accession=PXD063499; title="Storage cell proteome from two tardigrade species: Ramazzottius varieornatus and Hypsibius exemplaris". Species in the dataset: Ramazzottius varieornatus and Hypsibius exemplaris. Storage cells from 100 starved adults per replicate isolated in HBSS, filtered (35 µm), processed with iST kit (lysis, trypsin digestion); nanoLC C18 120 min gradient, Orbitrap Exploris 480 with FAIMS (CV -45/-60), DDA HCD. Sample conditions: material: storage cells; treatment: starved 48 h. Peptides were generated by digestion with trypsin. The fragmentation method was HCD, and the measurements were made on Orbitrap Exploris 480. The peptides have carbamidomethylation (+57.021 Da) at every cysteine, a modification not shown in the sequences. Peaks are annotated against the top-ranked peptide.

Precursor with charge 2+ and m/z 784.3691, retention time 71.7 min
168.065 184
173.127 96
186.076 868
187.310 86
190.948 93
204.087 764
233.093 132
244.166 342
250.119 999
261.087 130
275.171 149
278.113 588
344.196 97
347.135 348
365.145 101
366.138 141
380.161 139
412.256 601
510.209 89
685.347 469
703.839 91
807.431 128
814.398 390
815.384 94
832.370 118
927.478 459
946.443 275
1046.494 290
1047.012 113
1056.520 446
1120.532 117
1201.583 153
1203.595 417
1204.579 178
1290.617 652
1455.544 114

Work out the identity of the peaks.
244.166 y2
412.256 y4
685.347 y7
814.398 y8
927.478 y9
1056.520 y10
1203.595 y11
1290.617 y12
278.113 b2
365.145 b3
261.087 b2-NH3
347.135 b3-H2O
250.119 a2

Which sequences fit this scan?
NYSFELEGSEPAPK
Match confidence: 0.99

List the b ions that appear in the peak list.
b2 and b3.

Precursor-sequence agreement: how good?
The deviation from the calculated m/z of 784.3674 is +2.2 ppm.